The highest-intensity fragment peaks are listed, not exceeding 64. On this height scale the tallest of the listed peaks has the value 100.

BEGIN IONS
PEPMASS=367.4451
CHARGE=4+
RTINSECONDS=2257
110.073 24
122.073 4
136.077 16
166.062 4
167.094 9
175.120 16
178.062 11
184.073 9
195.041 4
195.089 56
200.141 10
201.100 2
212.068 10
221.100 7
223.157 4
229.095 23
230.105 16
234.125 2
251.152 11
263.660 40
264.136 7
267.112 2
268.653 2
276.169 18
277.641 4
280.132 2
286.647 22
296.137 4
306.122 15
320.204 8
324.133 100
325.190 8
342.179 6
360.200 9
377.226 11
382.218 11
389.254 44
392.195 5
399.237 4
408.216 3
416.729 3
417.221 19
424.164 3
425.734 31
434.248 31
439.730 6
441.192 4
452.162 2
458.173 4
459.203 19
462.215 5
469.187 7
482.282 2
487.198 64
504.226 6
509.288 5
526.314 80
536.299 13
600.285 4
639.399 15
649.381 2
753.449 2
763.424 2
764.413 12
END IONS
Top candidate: GHEYINNIHLTR, high
PTMs: none; Calculated mass: 1465.7426 Da; Precursor error: +5.9 ppm; Share of listed intensity explained: 74%; Bond coverage: 10 of 11; Species: Homo sapiens
Peak assignments: 110.073 = imm(H), 136.077 = imm(Y), 167.094 = a2, 175.120 = y1, 195.089 = b2, 201.100 = int NN-CO, 223.157 = int IH-CO, 229.095 = int NN, 251.152 = int IH, 263.660 = y4^2, 267.112 = int HE, 276.169 = y2, 296.137 = a3, 306.122 = b3-H2O, 320.204 = y5^2, 324.133 = b3, 342.179 = int INN, 377.226 = y6^2, 389.254 = y3, 425.734 = y7-NH3^2, 434.248 = y7^2, 459.203 = a4, 469.187 = b4-H2O, 487.198 = b4, 509.288 = y4-NH3, 526.314 = y4, 600.285 = b5, 639.399 = y5, 753.449 = y6

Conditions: The specimen is from Homo sapiens. The peptides result from digestion with trypsin. Fragmentation | HCD.